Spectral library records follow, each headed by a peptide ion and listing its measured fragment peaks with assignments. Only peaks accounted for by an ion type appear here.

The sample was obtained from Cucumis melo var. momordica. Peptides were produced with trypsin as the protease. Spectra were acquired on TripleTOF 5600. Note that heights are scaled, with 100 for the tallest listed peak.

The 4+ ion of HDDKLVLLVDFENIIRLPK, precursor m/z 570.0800
102.054 13 E immonium
110.072 23 H immonium
120.081 41 F immonium
129.102 16 y_1-H2O
185.167 22 LV-CO internal
199.181 30 LL-CO internal
213.159 20 LV internal
227.175 13 LL internal
244.167 51 y_2
253.095 26 b_2
328.187 10 LVD internal
357.251 20 y_3
391.163 9 FEN internal
411.232 23 b_7++
496.216 39 b_4
513.342 23 y_4
574.816 15 b_10++
591.294 37 b_5-H2O
609.295 45 b_5
626.440 81 y_5
672.387 56 y_11++
680.375 38 a_6
708.361 36 b_6
722.502 11 y_6-NH3
739.521 31 y_6
821.460 36 b_7
836.533 9 y_7-NH3
853.555 100 y_7
934.526 29 b_8
982.605 62 y_8
1129.678 21 y_9
1244.703 51 y_10
1343.765 32 y_11
1456.854 60 y_12
1569.944 21 y_13
Confidence in the match: confident, 99%

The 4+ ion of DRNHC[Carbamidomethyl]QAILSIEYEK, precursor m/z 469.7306
102.055 6 E immonium
129.102 3 y_1-H2O
130.086 4 y_1-NH3
136.075 5 Y immonium
147.113 6 y_1
173.127 5 LS-CO internal
201.125 3 LS internal
243.133 1 IE internal
258.146 7 y_2-H2O
265.117 5 EY-CO internal
275.104 1 EY-H2O internal
276.155 6 y_2
293.115 3 EY internal
330.165 2 SIE internal
342.138 1 b_5++
404.144 1 EYE-H2O internal
422.156 2 EYE internal
439.220 11 y_3
523.236 3 b_4
550.247 15 y_4-H2O
568.259 33 y_4
681.346 8 y_5
683.267 2 b_5
750.367 2 y_6-H2O
768.375 17 y_6
783.333 3 a_6
811.330 25 b_6
854.371 3 a_7
865.332 1 b_7-NH3
881.465 1 y_7
882.362 100 b_7
967.449 11 a_8
995.447 29 b_8
1108.528 7 b_9
1177.546 16 b_10-H2O
1195.562 4 b_10
Confidence in the match: confident, 99%